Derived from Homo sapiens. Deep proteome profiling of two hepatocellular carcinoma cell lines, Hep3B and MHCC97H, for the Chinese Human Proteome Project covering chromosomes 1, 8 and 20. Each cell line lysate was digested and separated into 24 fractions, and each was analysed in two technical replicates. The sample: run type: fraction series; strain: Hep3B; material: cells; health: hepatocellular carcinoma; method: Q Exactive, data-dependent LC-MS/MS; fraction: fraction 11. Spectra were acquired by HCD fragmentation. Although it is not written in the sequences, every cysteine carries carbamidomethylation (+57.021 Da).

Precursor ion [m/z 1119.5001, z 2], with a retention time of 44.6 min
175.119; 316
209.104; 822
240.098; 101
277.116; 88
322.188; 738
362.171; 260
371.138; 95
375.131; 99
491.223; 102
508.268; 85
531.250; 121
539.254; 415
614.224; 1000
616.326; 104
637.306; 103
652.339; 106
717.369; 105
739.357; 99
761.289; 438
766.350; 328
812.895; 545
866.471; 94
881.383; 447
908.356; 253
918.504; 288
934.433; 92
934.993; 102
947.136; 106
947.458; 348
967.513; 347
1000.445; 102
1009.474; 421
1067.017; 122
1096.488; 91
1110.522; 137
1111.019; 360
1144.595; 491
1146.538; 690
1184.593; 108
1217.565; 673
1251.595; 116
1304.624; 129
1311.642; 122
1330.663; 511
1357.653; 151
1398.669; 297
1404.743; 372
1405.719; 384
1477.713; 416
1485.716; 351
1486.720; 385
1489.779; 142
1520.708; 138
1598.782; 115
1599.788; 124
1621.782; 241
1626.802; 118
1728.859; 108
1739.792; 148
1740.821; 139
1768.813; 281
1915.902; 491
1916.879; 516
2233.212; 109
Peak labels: 175.119 -> y1 +R, 322.188 -> y2 +F, 508.268 -> y3 +W, 637.306 -> y4 +E, 766.350 -> y5 +E, 881.383 -> y6 +D, 1009.474 -> y7 +K, 1146.538 -> y8 +H, 1217.565 -> y9 +A, 1330.663 -> y10 +L, 1477.713 -> y11 +F, 739.357 -> y11++, 812.895 -> y12++ +F, 1739.792 -> y13 +D, 934.433 -> y14++ +Q, 240.098 -> b2 +(-17.03)-QQ, 371.138 -> b3 +M, 614.224 -> b5 +QD, 761.289 -> b6 +F, 908.356 -> b7 +F, 1357.653 -> b11, 1110.522 -> precursor-H2O++, 375.131 -> MQD internal
Interpretation: (-17.03)-QQMQDFFLAHKDEEWFR
Confidence: high
Modified residues: cyclisation to pyroglutamate on the N-terminus
Calculated monoisotopic mass: 2237.0000 Da
Intensity explained: 46%
Protein match: Serrate RNA effector molecule homolog (SRRT, Q9BXP5)
Likely also present: AHIFFTDTCPEPLFSELGR, 2+, precursor 1119.04. Ions: 209.104 -> b2, 616.326 -> b5, 717.369 -> b6, 918.504 -> y8, 1144.595 -> y10, 1304.624 -> y11, 1520.708 -> y13, 1768.813 -> y15